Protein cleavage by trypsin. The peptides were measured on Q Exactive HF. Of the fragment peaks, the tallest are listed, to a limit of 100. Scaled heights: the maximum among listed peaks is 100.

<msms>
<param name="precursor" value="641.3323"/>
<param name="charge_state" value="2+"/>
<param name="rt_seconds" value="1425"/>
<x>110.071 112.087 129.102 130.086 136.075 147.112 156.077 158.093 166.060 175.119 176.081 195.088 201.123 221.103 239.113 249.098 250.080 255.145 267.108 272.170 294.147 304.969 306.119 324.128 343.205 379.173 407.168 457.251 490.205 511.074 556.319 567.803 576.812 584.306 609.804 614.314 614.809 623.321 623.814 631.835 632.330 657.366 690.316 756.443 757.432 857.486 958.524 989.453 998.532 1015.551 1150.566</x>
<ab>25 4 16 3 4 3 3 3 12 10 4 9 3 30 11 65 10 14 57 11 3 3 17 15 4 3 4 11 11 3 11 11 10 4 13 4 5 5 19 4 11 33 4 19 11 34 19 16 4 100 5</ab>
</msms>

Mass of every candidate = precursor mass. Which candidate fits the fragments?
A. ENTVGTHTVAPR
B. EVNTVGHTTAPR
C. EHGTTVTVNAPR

Candidate C, EHGTTVTVNAPR. Matching b and y ions: 4 for A, 4 for B and 13 for C.

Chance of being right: 99%
Matched peaks: immonium H = 110.071, immonium R-NH3 = 112.087, y1-NH3 = 158.093, y1 = 175.119, int(HG) = 195.088, int(TV) = 201.123, a2 = 239.113, b2-H2O = 249.098, y2-NH3 = 255.145, b2 = 267.108, y2 = 272.170, b3-H2O = 306.119, b3 = 324.128, y3 = 343.205, b4-H2O = 407.168, y4 = 457.251, y5 = 556.319, y11-H2O 2+ = 567.803, y11 2+ = 576.812, parent-H2O 2+ = 632.330, y6 = 657.366, y7 = 756.443, y8 = 857.486, y9 = 958.524, y10-NH3 = 998.532, y10 = 1015.551